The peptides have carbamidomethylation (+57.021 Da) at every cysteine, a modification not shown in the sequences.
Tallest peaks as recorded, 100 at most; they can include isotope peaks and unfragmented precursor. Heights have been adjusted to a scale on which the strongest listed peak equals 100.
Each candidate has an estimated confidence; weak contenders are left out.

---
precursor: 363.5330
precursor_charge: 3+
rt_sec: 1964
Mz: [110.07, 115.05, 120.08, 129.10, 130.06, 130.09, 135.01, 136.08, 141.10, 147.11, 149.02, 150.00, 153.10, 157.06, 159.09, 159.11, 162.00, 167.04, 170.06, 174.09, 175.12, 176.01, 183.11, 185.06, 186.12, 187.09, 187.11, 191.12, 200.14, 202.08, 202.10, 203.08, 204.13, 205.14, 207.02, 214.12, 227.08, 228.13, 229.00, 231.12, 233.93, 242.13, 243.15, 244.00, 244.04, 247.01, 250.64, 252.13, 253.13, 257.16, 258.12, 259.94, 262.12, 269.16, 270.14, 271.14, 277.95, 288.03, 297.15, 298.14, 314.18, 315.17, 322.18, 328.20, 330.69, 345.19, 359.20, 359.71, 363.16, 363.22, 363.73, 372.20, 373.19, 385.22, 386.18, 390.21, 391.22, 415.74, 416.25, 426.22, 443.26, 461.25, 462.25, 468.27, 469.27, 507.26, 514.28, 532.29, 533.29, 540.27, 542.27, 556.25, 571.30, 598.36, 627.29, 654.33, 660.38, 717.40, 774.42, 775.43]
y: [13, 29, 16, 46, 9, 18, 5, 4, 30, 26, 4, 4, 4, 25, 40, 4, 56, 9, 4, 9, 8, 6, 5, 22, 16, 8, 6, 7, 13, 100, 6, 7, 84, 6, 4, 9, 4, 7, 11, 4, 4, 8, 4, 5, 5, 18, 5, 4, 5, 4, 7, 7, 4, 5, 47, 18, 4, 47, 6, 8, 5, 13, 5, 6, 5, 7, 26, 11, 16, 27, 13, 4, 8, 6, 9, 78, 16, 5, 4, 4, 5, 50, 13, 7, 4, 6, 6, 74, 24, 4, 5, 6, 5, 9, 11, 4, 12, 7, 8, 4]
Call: SNIK[GG]AAWGK - secure
Mods: a diglycine remnant of ubiquitin on K4
Elemental formula: C48H77N15O14
Bonds covered: 7 of 8
Observed mass: 1087.577 Da
Residues whose order the peaks leave open: S1-N2
Matched peaks: 129.10 y1-H2O, 130.09 y1-NH3, 147.11 y1, 159.09 imm W, 174.09 a2, 185.06 b2-NH3, 186.12 y2-H2O, 187.11 y2-NH3, 200.14 internal-NI-CO, 202.08 b2, 203.08 b2 M+1, 204.13 y2, 205.14 y2 M+1, 228.13 internal-NI, 231.12 y4 2+, 258.12 internal-AW, 297.15 b3-H2O, 298.14 b3-NH3, 314.18 internal-K[GG]A, 315.17 b3, 372.20 y3-H2O, 373.19 y3-NH3, 385.22 internal-K[GG]AA, 386.18 internal-AAWG, 390.21 y3, 391.22 y3 M+1, 461.25 y4, 462.25 y4 M+1, 532.29 y5, 533.29 y5 M+1, 540.27 b4-NH3, 571.30 internal-K[GG]AAW, 774.42 y6, 775.43 y6 M+1

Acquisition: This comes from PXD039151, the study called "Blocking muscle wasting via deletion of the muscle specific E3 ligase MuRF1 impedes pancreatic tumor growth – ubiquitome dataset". Source species: Mus musculus. Sample details: material: tibialis anterior muscle (pooled); extract: diGly (K-ε-GG) ubiquitin remnant peptide enrichment. The sample was digested using trypsin. Run on Orbitrap Fusion Lumos, fragmented with HCD.